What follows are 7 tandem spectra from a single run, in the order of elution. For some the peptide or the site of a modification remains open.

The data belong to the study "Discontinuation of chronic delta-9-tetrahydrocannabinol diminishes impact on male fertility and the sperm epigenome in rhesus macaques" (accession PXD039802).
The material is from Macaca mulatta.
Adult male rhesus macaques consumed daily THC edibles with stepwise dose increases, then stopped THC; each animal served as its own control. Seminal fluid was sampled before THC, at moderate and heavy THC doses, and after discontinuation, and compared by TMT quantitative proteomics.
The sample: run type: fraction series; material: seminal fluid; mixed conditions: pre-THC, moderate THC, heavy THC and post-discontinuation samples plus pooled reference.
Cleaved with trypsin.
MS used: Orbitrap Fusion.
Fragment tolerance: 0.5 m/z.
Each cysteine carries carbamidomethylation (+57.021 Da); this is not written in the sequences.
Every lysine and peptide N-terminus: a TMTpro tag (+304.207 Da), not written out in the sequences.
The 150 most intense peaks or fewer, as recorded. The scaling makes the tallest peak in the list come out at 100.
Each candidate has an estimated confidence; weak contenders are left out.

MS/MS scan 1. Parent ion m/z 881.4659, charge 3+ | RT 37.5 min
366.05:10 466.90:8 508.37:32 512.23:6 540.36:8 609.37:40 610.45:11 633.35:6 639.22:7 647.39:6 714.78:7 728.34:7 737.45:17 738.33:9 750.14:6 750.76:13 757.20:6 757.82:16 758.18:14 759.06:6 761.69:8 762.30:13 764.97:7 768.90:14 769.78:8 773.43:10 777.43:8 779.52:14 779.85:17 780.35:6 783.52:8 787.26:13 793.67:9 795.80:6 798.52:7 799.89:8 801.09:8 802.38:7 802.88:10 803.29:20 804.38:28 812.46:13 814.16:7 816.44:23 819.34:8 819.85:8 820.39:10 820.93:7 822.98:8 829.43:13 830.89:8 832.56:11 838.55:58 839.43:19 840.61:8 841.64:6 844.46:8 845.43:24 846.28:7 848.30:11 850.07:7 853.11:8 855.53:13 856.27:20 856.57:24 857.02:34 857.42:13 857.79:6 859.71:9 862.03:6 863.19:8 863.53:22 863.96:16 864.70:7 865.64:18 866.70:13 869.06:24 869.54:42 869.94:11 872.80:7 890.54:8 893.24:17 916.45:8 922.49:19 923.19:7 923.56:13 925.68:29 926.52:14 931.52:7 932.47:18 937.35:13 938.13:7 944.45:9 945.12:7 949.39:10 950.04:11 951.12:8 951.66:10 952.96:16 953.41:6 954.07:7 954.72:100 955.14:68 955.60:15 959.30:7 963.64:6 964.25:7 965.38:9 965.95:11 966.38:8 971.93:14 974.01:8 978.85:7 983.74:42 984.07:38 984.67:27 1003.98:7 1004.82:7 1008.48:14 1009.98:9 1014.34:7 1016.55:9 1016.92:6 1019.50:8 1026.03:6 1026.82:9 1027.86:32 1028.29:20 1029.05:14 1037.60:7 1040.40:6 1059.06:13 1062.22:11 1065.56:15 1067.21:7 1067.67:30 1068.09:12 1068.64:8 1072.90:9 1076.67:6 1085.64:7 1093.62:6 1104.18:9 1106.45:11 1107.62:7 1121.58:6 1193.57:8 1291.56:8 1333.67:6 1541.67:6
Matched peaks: 508.37 -> y2 +GK, 609.37 -> y3 +T, 737.45 -> y4 +Q, 1037.60 -> y7 +AQT, 855.53 -> y14^2+, 845.43 -> b6, 932.47 -> b7 +S, 1019.50 -> b8 +S, 1106.45 -> b9 +S, 1291.56 -> b11 +GQ, 952.96 -> b17^2+, 1067.67 -> b19^2+ +QT, 802.88 -> b14^2+ or y13-18^2+, 838.55 -> y5 or b15^2+, 610.45 -> y3 M+1, 738.33 -> y4 M+1, 846.28 -> b6 M+1, 1107.62 -> b9 M+1
First choice: AAQQAASSSGQGQQAQTQTGK with an M+1 precursor (98%)

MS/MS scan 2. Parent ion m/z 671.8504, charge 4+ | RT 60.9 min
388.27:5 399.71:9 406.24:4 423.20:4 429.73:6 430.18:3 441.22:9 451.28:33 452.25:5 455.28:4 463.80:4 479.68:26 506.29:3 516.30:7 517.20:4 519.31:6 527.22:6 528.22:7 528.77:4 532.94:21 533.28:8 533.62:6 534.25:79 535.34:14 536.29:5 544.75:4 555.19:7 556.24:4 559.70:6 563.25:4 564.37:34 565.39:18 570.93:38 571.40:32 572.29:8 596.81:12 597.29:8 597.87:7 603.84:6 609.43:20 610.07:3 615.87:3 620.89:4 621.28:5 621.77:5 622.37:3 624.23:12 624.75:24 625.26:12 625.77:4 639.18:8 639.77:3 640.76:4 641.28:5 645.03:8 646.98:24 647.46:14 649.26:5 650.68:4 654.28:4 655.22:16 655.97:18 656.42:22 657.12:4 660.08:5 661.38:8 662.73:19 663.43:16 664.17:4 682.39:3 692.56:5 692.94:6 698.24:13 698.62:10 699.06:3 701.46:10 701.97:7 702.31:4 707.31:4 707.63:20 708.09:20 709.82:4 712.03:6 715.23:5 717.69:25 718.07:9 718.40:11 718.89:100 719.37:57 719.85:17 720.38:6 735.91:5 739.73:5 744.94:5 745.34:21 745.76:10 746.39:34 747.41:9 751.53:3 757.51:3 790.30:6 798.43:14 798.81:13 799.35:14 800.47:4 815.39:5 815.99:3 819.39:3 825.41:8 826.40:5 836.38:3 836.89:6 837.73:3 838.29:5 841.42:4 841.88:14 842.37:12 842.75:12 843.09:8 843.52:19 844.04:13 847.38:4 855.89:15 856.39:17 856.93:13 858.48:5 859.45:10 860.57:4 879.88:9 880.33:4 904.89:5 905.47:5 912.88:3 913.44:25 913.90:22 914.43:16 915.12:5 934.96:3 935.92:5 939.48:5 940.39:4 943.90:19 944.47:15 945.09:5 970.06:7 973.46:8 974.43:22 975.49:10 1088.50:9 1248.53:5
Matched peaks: 451.28 -> y1 +K, 564.37 -> y2 +L, 701.46 -> y3 +H, 798.43 -> y4 +P, 718.89 -> y9^2+, 856.39 -> y11^2+ +N[+0.9840]C, 571.40 -> y11^3+, 913.90 -> y12^2+ +D, 406.24 -> b1 +T, 534.25 -> b2 +Q, 745.34 -> b4 +PN, 858.48 -> b5 +L, 973.46 -> b6 +D, 1088.50 -> b7 +N[+0.9840], 1248.53 -> b8 +C, 624.75 -> b8^2+, 879.88 -> b12^2+, 943.90 -> b13^2+ +Q, 452.25 -> y1 M+1, 535.34 -> b2 M+1
First choice: TQPNLDN[+0.9840]CPFHEQPHLK (55%); or TQPN[+0.9840]LDNCPFHEQPHLK (30%); or TQ[+0.9840]PNLDNCPFHEQPHLK (5%)
Positional isomers that this scan does not fully resolve.

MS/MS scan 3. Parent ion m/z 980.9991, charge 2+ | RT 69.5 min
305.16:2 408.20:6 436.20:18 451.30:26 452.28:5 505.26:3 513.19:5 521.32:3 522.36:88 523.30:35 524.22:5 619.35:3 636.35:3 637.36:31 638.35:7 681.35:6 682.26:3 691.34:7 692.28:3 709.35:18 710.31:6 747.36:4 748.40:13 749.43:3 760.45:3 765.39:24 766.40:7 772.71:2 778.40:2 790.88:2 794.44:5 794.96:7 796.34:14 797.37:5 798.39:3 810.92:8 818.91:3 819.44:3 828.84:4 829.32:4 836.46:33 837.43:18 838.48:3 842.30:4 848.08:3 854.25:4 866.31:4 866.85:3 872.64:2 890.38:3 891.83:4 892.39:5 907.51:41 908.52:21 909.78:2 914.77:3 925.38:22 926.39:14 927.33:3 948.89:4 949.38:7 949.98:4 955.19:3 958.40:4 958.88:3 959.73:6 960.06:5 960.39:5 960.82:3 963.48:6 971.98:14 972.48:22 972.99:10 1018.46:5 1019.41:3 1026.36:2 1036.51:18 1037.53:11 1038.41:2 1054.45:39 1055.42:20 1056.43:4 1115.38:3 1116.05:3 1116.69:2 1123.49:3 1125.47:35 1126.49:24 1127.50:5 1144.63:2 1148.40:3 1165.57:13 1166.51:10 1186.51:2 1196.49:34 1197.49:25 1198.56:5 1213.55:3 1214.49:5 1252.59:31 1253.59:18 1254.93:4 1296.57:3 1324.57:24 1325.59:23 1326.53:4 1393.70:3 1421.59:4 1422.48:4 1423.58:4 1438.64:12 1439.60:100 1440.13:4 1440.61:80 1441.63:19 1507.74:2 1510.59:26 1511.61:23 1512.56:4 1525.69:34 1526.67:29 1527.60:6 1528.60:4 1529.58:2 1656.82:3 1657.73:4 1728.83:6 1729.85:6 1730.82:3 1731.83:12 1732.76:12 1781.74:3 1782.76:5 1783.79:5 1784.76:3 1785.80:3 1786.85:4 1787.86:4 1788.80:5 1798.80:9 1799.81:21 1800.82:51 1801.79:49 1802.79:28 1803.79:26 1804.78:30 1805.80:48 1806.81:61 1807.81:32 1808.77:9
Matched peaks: 451.30 -> y1 +K, 522.36 -> y2 +A, 637.36 -> y3 +N[+0.9840], 765.39 -> y4 +Q, 836.46 -> y5 +A, 907.51 -> y6 +A, 1036.51 -> y7 +E, 1165.57 -> y8 +E, 1252.59 -> y9 +S, 1438.64 -> y10 +W, 1525.69 -> y11 +S, 436.20 -> b1 +M, 709.35 -> b3 +SW, 796.34 -> b4 +S, 925.38 -> b5 +E, 1054.45 -> b6 +E, 1125.47 -> b7 +A, 1196.49 -> b8 +A, 1324.57 -> b9 +Q, 1439.60 -> b10 +N[+0.9840], 1510.59 -> b11 +A, 619.35 -> y3-18, 747.36 -> y4-18, 748.40 -> y4-17, 819.44 -> y5-17, 1018.46 -> y7-18, 1507.74 -> y11-18, 691.34 -> b3-18, 778.40 -> b4-18, 1422.48 -> b10-17, 408.20 -> a1, 681.35 -> a3, 1296.57 -> a9, 971.98 -> precursor-18^2+, 452.28 -> y1 M+1, 638.35 -> y3 M+1, 692.28 -> b3-18 M+1, 710.31 -> b3 M+1, 749.43 -> y4-17 M+1, 766.40 -> y4 M+1, 797.37 -> b4 M+1, 837.43 -> y5 M+1, 908.52 -> y6 M+1, 926.39 -> b5 M+1, 1037.53 -> y7 M+1, 1055.42 -> b6 M+1, 1126.49 -> b7 M+1, 1166.51 -> y8 M+1, 1197.49 -> b8 M+1, 1253.59 -> y9 M+1, 1325.59 -> b9 M+1, 1423.58 -> b10-17 M+1, 1511.61 -> b11 M+1, 1526.67 -> y11 M+1
First choice: MSWSEEAAQN[+0.9840]AK (99%)

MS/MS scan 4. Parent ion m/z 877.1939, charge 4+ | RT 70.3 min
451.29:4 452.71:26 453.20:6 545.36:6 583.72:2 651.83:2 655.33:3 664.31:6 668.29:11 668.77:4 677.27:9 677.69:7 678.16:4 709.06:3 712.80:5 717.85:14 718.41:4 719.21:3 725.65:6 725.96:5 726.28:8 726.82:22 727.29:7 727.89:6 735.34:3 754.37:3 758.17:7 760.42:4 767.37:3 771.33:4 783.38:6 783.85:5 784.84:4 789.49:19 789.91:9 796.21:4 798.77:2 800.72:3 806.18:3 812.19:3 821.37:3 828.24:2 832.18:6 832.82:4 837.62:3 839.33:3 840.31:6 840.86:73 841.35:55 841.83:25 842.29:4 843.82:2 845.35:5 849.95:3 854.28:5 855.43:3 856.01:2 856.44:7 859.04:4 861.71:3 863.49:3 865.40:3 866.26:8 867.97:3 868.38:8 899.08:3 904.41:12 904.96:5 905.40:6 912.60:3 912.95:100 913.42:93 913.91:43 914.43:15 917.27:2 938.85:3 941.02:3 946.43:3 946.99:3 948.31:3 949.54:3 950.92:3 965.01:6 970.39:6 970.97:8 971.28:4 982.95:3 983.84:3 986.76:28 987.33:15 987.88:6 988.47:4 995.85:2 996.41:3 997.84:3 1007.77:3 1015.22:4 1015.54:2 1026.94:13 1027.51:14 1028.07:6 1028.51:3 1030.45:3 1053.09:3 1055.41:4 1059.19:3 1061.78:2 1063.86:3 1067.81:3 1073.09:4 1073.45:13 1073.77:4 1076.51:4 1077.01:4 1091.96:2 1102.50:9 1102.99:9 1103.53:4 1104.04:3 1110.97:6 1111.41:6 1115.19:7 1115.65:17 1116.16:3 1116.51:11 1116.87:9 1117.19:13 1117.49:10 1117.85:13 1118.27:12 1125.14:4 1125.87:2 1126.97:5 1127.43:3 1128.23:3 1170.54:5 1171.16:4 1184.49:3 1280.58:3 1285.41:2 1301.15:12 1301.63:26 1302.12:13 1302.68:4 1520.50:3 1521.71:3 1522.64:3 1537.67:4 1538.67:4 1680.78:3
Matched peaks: 545.36 -> y4, 912.95 -> y15^2+, 1027.51 -> y17^2+ +LD, 1301.63 -> y22^2+, 718.41 -> b3 +REQ, 789.49 -> b4 +A, 904.41 -> b5 +D, 452.71 -> b5^2+, 677.27 -> b9^2+, 726.82 -> b10^2+ +V, 1680.78 -> b12 +LD, 840.86 -> b12^2+, 1102.50 -> b17^2+, 1073.45 -> b25^3+
First choice: REQADTCSTVLDPNVLVTCNRPEQEIR with an M+1 precursor (95%)

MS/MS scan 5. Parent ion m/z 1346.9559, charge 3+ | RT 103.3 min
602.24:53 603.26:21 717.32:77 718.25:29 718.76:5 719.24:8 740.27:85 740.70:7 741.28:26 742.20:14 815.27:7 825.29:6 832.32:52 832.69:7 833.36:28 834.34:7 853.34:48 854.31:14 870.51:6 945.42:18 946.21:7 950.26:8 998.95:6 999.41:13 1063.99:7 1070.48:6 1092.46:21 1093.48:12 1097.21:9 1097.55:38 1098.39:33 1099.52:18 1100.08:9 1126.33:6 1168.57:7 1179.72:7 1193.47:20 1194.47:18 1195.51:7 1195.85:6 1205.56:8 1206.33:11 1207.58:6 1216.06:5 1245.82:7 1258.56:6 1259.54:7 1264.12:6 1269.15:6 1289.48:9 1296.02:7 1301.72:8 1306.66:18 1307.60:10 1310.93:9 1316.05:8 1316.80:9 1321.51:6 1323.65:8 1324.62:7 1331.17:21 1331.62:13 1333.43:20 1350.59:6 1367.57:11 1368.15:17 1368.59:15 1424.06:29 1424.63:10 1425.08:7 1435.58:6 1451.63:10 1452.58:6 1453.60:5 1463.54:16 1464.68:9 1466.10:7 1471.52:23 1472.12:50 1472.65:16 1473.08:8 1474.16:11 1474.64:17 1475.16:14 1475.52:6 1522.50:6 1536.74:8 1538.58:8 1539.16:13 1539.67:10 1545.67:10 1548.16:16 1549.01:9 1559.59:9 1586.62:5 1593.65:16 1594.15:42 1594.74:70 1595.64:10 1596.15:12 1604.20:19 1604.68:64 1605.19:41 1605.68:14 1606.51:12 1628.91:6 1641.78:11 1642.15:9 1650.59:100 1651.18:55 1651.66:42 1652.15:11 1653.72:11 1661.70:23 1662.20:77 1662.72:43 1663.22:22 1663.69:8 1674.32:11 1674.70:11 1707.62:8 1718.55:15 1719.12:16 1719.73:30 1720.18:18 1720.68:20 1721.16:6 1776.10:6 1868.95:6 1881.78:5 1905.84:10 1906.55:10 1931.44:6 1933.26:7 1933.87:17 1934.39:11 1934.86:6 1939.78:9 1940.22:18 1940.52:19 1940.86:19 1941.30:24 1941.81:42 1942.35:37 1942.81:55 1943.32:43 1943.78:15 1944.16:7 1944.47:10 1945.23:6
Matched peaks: 602.24 -> y5, 717.32 -> y6 +D, 832.32 -> y7 +N[+0.9840], 945.42 -> y8 +I, 1092.46 -> y9 +F, 1193.47 -> y10 +T, 1306.66 -> y11 +L, 998.95 -> y14^2+ +EEK, 1472.12 -> y22^2+, 1545.67 -> y23^2+ +F, 1594.15 -> y24^2+ +P, 1650.59 -> y25^2+ +L, 740.27 -> b3 +CCD, 853.34 -> b4 +L, 950.26 -> b5 +P, 1097.55 -> b6 +F, 1323.65 -> b8 +PE, 1451.63 -> b9 +Q, 1367.57 -> b17^2+, 1474.64 -> b19^2+ +LT, 1548.16 -> b20^2+ +F, 1604.68 -> b21^2+ +I, 1662.20 -> b22^2+ +N[+0.9840], 1719.73 -> b23^2+ +D, 815.27 -> y7-17, 603.26 -> y5 M+1, 718.25 -> y6 M+1, 854.31 -> b4 M+1, 1093.48 -> y9 M+1, 1098.39 -> b6 M+1, 1307.60 -> y11 M+1, 1324.62 -> b8 M+1, 1452.58 -> b9 M+1
First choice: CCDLPFPEQACCAEEEKLTFIN[+0.9840]DLCGPR (98%)

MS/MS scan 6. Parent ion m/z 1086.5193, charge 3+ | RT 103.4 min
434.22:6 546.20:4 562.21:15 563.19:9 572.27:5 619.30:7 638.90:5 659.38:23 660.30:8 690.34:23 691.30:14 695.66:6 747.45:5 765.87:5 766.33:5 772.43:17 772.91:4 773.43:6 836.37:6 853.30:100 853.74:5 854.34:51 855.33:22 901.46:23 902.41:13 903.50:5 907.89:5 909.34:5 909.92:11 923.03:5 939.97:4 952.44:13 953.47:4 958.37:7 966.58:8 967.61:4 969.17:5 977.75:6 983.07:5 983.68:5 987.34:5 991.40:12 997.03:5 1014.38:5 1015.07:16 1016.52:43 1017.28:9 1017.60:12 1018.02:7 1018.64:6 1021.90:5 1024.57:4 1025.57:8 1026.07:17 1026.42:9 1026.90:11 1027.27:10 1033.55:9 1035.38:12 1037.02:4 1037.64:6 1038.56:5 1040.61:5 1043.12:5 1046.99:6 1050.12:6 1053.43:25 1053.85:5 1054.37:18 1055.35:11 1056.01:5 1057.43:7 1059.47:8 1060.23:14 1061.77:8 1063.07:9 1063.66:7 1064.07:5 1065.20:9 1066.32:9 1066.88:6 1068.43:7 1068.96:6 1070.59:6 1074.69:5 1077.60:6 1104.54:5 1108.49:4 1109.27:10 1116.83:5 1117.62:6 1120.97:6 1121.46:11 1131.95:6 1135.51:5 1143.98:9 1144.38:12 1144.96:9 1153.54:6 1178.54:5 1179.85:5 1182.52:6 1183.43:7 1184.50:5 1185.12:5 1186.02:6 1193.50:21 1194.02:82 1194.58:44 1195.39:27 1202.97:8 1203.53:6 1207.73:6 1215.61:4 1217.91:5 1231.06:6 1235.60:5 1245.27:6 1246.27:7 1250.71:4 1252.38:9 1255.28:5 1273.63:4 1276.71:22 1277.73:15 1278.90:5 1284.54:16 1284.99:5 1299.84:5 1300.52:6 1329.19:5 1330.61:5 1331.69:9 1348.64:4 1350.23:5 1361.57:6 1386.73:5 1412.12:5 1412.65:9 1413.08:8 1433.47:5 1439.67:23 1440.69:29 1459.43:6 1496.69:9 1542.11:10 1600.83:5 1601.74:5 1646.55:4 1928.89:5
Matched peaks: 434.22 -> y3 +CVR, 562.21 -> y4 +Q, 690.34 -> y5 +Q, 853.30 -> y6 +Y, 952.44 -> y7 +V, 1053.43 -> y8 +T, 1182.52 -> y9 +E, 766.33 -> y12^2+ +SDF, 1646.55 -> y13 +D, 909.92 -> y15^2+ +GN[+0.9840], 991.40 -> y16^2+ +Y, 1121.46 -> y18^2+ +PY, 546.20 -> b2 +QL, 659.38 -> b3 +I, 772.43 -> b4 +I, 901.46 -> b5 +E, 1016.52 -> b6 +D, 1276.71 -> b8 +PY, 1439.67 -> b9 +Y, 1496.69 -> b10 +G, 1928.89 -> b14, 1202.97 -> b18^2+, 1284.54 -> b19^2+ +Y, 1412.65 -> b21^2+ +QQ, 1542.11 -> b23^2+ +CV, 1035.38 -> y8-18, 1194.02 -> b18-18^2+, 660.30 -> b3 M+1, 691.30 -> y5 M+1, 902.41 -> b5 M+1, 953.47 -> y7 M+1, 1277.73 -> b8 M+1
First choice: QLIIEDPYYGN[+0.9840]DSDFETVYQQCVR (65%); or QLIIEDPYYGNDSDFETVYQQCVR with an M+1 precursor (10%); or another sequence or form (25%)
Deamidation and a 13C precursor both add about 1 Da.

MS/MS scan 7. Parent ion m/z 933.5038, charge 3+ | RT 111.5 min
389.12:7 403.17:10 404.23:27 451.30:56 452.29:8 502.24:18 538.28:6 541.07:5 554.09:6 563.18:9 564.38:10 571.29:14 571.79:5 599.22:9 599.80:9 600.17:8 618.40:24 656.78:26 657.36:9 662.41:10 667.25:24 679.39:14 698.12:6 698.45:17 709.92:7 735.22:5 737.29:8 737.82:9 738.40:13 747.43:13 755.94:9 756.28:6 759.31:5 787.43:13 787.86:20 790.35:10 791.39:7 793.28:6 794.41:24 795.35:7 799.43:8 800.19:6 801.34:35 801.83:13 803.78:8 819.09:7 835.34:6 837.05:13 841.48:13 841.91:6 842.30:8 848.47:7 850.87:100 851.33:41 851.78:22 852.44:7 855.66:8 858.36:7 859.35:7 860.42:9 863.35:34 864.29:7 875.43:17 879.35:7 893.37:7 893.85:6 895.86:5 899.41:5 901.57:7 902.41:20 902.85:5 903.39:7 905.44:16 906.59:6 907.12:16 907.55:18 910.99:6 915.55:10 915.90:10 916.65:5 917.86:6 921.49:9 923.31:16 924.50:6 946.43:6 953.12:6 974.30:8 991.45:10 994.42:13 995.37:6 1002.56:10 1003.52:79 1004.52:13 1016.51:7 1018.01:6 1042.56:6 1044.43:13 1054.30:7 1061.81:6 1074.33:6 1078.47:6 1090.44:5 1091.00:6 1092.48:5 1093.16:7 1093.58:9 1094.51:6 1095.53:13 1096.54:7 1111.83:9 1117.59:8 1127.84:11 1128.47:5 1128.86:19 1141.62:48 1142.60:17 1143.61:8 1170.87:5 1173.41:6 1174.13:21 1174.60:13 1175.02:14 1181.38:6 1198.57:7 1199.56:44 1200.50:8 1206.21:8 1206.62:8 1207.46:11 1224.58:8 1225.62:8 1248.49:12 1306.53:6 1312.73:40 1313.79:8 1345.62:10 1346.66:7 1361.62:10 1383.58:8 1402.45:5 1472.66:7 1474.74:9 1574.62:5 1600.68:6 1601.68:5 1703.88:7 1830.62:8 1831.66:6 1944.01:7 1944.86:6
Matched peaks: 451.30 -> y1 +K, 564.38 -> y2 +L, 679.39 -> y3 +D, 794.41 -> y4 +D, 923.31 -> y5 +E, 994.42 -> y6 +A, 1095.53 -> y7 +T, 1224.58 -> y8 +E, 404.23 -> b1 +V, 799.43 -> b5, 1042.56 -> b7 +EN, 1141.62 -> b8 +V, 1198.57 -> b9 +G, 1345.62 -> b10 +F, 1474.74 -> b11 +E, 737.82 -> b11^2+, 787.86 -> b12^2+ +V, 902.41 -> b14^2+ +ET, 1002.56 -> b16^2+ +AE, 1117.59 -> b18^2+ +DD, 1174.13 -> b19^2+ +L, 905.44 -> y5-18, 1078.47 -> y7-17, 1206.62 -> y8-18, 662.41 -> y3-17 or y9^2+, 452.29 -> y1 M+1, 795.35 -> y4 M+1, 906.59 -> y5-18 M+1, 924.50 -> y5 M+1, 995.37 -> y6 M+1, 1096.54 -> y7 M+1, 1142.60 -> b8 M+1, 1225.62 -> y8 M+1, 1346.66 -> b10 M+1
First choice: VPANLENVGFEVETAEDDLK with an M+1 precursor (90%)